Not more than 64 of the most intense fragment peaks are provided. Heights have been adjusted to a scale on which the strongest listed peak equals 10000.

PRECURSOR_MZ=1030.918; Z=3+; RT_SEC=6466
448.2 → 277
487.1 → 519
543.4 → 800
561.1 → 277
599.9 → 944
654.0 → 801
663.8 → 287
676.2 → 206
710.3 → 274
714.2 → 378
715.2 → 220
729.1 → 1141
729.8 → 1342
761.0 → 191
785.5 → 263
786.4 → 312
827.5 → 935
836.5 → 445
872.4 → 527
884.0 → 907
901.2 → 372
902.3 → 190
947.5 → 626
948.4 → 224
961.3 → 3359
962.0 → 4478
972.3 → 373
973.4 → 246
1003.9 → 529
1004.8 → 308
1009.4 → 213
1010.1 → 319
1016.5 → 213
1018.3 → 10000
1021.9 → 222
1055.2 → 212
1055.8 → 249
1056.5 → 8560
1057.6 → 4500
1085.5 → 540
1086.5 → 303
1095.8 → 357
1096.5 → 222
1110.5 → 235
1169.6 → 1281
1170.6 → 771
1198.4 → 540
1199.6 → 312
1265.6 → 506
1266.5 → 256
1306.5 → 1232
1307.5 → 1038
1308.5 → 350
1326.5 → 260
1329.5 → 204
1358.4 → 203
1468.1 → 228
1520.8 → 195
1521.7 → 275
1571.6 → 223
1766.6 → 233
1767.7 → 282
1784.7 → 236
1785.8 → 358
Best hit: [TMT6plex]-W[Dioxidation]LPAGDALLQMITIHLPSPVTAQK[TMT6plex]
Posterior probability: 90%
Other contenders: none close
Modifications: a TMT 6/10/11-plex tag on the N-terminus, dioxidation on W1 and a TMT 6/10/11-plex tag on K24
Elemental formula: C136[13C]8H234N32[15N]2O38S
Explained intensity: 79%
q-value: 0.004
Protein: Elongation factor 2 (Eef2, P58252)
Protein positions: 343-366
Taxon: Mus musculus
Observed mass: 3089.732 Da
Order taken from the database: P3-A4, P17-S18, P19-V20, T21-K24
Interpreted peaks: 448.2 is b1; 561.1 is b2; 599.9 is b9^2+; 654.0 is y10^2+; 676.2 is y4; 710.3 is y11^2+; 729.1 is b4; 729.8 is b11^2+; 786.4 is b5; 827.5 is b13-18^2+; 836.5 is b13^2+; 872.4 is y6; 884.0 is b14-18^2+; 901.2 is b6; 902.3 is b6 isotope; 962.0 is b15^2+; 972.3 is b7; 973.4 is b7 isotope; 1018.3 is b16^2+; 1056.5 is y8; 1057.6 is y8 isotope; 1085.5 is b8; 1086.5 is b8 isotope; 1095.8 is y18^2+; 1169.6 is y9; 1170.6 is y9 isotope; 1198.4 is b9; 1199.6 is b9 isotope; 1265.6 is y22^2+; 1306.5 is y10; 1307.5 is y10 isotope; 1326.5 is b10; 1520.8 is y12; 1784.7 is b14

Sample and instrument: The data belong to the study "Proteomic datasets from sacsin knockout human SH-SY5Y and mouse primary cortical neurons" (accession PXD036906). Sampled organism(s): Mus musculus. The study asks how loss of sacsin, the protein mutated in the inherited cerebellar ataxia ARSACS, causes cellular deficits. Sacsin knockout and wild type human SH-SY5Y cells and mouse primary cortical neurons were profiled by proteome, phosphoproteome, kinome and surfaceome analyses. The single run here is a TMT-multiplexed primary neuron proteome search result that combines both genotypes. The proteins underwent trypsin digestion. Tandem mass spectra were obtained by CID. Expect fragment mass errors of up to 0.5 m/z.